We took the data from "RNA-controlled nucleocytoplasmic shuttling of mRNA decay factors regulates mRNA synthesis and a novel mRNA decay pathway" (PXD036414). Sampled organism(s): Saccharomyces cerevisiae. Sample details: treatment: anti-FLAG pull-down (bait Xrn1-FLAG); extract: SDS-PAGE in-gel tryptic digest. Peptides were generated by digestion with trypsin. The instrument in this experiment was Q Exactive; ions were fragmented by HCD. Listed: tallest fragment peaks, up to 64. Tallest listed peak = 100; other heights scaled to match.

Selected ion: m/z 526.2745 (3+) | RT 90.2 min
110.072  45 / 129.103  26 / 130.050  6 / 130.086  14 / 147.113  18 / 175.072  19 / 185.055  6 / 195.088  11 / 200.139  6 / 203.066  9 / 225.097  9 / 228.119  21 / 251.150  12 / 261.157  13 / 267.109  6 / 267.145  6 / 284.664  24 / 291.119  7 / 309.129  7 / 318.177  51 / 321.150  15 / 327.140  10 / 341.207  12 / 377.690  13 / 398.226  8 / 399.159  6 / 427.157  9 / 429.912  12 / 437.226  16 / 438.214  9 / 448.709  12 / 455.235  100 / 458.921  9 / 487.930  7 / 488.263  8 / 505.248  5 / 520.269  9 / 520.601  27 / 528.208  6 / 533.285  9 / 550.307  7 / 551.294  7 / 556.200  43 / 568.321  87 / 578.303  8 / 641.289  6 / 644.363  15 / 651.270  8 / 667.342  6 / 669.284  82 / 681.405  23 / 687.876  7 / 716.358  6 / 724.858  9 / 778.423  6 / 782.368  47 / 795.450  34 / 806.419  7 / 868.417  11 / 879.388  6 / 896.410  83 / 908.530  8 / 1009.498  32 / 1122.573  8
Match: DSSHELLNILHGNK (99%)
Modified residues: none; Elemental formula: C67H109N21O23; Monoisotopic mass: 1575.8005 Da; Error: +0.7 ppm; Explained intensity: 90%; Bond coverage: 13 of 13; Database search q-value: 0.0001; Source protein: m7GpppN-mRNA hydrolase (DCP2, P53550); Residues: 892-905; Neutral mass: 1575.802 Da; Order not fixed by the main ion series: none
Fragment assignments: {"110.072": "immonium H", "129.103": "y1-H2O", "130.086": "y1-NH3", "147.113": "y1", "175.072": "a2", "185.055": "b2-H2O", "195.088": "internal HG", "203.066": "b2", "225.097": "internal SH", "228.119": "y4 2+", "251.150": "internal LH", "261.157": "y2", "267.109": "internal HE", "284.664": "y5 2+", "309.129": "internal HGN", "318.177": "y3", "341.207": "y6 2+", "398.226": "y7 2+", "427.157": "b4", "429.912": "y11 3+", "437.226": "y4-H2O", "438.214": "y4-NH3", "448.709": "b8 2+", "455.235": "y4", "458.921": "y12 3+", "487.930": "y13 3+", "488.263": "y13 3+ isotope", "505.248": "b9 2+", "520.269": "precursor-H2O 3+", "520.601": "precursor-NH3 3+", "528.208": "a5", "551.294": "y5-NH3", "556.200": "b5", "568.321": "y5", "641.289": "a6", "644.363": "y11 2+", "651.270": "b6-H2O", "669.284": "b6", "681.405": "y6", "687.876": "y12 2+", "778.423": "y7-NH3", "782.368": "b7", "795.450": "y7", "868.417": "a8", "879.388": "b8-NH3", "896.410": "b8", "908.530": "y8", "1009.498": "b9", "1122.573": "b10"}